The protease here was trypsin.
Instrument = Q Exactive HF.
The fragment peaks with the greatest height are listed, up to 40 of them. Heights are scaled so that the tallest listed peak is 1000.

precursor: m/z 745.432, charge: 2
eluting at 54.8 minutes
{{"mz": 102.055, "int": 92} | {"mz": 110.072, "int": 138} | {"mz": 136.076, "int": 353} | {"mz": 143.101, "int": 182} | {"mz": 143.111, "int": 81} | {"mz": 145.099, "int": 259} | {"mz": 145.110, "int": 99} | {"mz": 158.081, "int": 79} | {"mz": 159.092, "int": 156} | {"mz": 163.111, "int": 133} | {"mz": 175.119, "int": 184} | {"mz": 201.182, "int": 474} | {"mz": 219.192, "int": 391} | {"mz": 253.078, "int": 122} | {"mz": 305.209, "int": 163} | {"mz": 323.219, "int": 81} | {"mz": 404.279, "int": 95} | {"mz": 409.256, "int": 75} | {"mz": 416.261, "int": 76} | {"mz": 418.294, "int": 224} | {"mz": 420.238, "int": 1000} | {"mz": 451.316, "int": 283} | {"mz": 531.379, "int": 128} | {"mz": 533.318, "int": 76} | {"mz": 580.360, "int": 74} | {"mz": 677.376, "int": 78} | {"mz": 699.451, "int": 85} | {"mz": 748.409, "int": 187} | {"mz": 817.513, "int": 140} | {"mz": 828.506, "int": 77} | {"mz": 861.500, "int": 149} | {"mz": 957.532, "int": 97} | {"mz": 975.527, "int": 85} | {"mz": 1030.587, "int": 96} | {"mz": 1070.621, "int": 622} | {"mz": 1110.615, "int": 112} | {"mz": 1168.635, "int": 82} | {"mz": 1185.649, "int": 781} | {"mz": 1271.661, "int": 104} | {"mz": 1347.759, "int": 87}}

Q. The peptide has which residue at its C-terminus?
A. Arginine, written R.

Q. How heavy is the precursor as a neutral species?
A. With 1.00728 as the proton mass, (m/z − 1.00728) × 2 = 1488.849 Da.

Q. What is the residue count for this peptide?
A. The peptide is 11 residues long.

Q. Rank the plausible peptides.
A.
* [+304.2054]-N[+0.9840]LEELAVALGR	confident

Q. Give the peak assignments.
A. immonium E at 102.055 | y_1 at 175.119 | y_4 at 416.261 | b_1 at 420.238 | b_2 at 533.318 | y_7 at 699.451 | y_8 at 828.506 | y_9 at 957.532 | b_6 at 975.527 | y_10 at 1070.621

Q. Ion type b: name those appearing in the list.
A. b1, b2 and b6.

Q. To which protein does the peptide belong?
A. long-chain-fatty-acid--CoA ligase (C7M84_021341, A0A3R7PWQ1), residues 569 to 579.